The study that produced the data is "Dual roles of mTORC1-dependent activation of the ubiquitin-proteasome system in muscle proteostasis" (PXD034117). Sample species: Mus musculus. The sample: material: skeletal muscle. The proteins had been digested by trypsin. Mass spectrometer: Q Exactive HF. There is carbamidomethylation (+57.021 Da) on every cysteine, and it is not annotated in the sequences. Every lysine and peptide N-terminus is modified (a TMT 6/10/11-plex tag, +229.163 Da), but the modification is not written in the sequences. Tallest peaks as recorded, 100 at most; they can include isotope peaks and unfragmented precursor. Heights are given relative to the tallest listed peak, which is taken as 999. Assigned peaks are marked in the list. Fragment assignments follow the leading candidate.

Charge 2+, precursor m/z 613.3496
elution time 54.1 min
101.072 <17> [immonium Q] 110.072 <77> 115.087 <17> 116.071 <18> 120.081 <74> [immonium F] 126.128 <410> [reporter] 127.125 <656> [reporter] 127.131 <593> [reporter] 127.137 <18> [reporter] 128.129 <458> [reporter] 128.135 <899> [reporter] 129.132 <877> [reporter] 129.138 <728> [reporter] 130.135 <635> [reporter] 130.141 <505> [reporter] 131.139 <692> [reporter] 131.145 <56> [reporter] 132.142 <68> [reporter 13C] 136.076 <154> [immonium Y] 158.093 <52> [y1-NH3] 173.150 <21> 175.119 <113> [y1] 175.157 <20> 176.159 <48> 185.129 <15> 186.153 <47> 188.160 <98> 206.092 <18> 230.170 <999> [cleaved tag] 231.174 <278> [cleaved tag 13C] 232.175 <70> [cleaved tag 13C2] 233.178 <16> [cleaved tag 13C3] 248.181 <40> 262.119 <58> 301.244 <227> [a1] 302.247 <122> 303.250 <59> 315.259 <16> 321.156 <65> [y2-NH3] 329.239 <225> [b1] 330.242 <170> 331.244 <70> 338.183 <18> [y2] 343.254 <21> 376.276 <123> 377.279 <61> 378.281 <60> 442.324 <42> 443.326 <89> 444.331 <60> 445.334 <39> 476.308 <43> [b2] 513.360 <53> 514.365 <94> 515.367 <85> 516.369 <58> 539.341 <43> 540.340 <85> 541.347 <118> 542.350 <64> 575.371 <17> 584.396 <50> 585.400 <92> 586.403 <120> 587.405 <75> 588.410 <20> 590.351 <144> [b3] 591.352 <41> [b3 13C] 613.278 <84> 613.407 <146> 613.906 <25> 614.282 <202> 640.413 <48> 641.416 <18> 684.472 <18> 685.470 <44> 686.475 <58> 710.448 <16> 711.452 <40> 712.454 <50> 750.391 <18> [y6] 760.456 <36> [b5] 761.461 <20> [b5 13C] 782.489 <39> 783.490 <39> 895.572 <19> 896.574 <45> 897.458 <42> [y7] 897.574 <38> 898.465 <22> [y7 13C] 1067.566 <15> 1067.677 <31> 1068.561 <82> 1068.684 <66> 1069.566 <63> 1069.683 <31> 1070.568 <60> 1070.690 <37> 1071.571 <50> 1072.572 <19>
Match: VFNLGQYR
P(correct): 99%
Monoisotopic mass: 1224.6818 Da
Matched intensity: 71%
Cleavages seen: 6 of 7
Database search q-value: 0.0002
Order taken from the database: L4-G5